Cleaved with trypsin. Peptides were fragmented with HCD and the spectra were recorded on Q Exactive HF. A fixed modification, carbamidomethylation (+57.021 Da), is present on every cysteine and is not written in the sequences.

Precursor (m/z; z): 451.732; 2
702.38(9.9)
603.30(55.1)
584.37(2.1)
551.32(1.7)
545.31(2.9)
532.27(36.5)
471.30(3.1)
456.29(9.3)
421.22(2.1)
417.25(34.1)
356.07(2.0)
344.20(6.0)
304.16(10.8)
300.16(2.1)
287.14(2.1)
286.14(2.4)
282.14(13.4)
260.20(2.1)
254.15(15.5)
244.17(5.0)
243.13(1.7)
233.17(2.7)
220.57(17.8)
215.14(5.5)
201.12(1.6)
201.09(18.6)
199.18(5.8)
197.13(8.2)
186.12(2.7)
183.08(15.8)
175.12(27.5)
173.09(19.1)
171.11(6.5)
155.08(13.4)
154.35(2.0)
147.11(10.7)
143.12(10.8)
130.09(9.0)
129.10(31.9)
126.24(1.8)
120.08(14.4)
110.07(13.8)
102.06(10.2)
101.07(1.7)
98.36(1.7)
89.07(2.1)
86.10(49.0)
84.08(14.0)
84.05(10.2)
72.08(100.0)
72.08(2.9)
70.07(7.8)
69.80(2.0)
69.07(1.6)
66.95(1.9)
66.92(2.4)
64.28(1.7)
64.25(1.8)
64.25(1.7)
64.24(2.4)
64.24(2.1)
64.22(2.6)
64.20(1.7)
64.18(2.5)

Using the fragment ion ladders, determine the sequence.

For the precursor at m/z 451.732 in charge state 2+, the neutral mass is 901.449 Da.

y-ion series, C-terminus onward, starting at 19.018 (water plus a proton):
y1 175.12: +156.10 = R
y2 304.16: +129.04 = E
y3 417.25: +113.09 = L/I
y4 532.27: +115.02 = D
y5 603.30: +71.03 = A
y6 702.38: +99.08 = V
Step from the final y ion to the whole peptide (MH+): 200.08 = maybe A + E; order not shown

Here is the b series, read from the N-terminus and starting from a proton (1.007):
b2 201.09: +200.08 = maybe A + E; order not shown
b3 300.16: +99.07 = V

Result: <200.08>VADLER, incomplete where a mass is shown. Each L may be isoleucine.

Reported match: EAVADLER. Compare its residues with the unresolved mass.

200.08 Da is EA, whose residues add up to 200.080.
The whole peptide comes to 901.451 Da, against 901.449 measured.

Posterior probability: 99%
Fragment matches: 72.08 = V immonium, 603.30 = y5, 86.10 = L/I immonium, 532.27 = y4, 417.25 = y3, 175.12 = y1, 173.09 = a2, 201.09 = b2, 183.08 = b2-H2O, 282.14 = b3-H2O, 143.12 = int. AV-CO, 304.16 = y2, 84.05 = E-H2O immonium, 102.06 = a1, 702.38 = y6, 171.11 = int. AV, 215.14 = int. LE-CO, 286.14 = int. VAD, 300.16 = b3, 287.14 = y2-NH3, 243.13 = int. LE